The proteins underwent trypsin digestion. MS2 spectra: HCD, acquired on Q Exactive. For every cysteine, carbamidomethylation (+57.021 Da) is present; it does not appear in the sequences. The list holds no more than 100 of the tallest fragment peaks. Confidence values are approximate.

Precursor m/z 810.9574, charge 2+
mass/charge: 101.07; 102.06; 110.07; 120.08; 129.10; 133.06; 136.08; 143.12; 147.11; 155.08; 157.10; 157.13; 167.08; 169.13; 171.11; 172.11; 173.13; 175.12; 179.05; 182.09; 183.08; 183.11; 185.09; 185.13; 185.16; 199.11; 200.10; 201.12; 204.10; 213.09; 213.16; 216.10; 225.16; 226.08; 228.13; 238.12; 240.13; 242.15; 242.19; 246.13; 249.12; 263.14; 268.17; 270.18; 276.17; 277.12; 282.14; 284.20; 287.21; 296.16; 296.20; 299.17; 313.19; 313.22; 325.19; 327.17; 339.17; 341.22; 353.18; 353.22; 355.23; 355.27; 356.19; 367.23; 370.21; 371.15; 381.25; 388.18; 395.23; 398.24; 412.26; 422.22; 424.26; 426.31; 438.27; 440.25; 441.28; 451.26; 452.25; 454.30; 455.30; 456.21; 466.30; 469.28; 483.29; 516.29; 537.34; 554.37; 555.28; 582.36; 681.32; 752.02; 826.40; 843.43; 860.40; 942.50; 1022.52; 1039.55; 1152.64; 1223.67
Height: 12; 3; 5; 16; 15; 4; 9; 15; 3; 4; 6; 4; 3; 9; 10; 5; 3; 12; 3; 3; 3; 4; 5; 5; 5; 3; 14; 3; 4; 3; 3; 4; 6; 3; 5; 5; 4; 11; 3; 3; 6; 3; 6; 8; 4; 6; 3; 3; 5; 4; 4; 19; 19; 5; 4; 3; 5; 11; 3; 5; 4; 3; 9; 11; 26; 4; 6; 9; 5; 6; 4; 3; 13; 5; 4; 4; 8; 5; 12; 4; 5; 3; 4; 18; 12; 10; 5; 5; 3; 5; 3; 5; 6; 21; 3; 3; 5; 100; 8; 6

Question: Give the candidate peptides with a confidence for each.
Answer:
1. VGIQALPVPTEQVNR, 0.99

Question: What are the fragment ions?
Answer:
175.12 y1
516.29 y4
843.43 y7
422.22 y7++
942.50 y8
1039.55 y9
1152.64 y10
1223.67 y11
157.10 b2
270.18 b3
398.24 b4
469.28 b5
582.36 b6
826.40 y7-NH3
1022.52 y9-NH3
451.26 b5-H2O
452.25 b5-NH3
129.10 a2
242.19 a3
441.28 a5
554.37 a6
299.17 internal-GIQ
313.19 internal-IQA
370.21 internal-GIQA
381.25 internal-ALPV
395.23 internal-PVPT
456.21 internal-PTEQ
555.28 internal-PTEQV
101.07 immonium Q
102.06 immonium E

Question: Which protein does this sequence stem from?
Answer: ANK_REP_REGION domain-containing protein (BOX15_Mlig001678g5, A0A267H5D2), residues 1283 to 1297; the same sequence is also encoded elsewhere (other genes: 3).

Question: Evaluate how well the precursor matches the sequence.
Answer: Expected m/z 810.9570; deviation +0.5 ppm.

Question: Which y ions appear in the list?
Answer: y1, y4, y7, y8, y9, y10 and y11.

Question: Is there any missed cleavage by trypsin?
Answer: None were missed.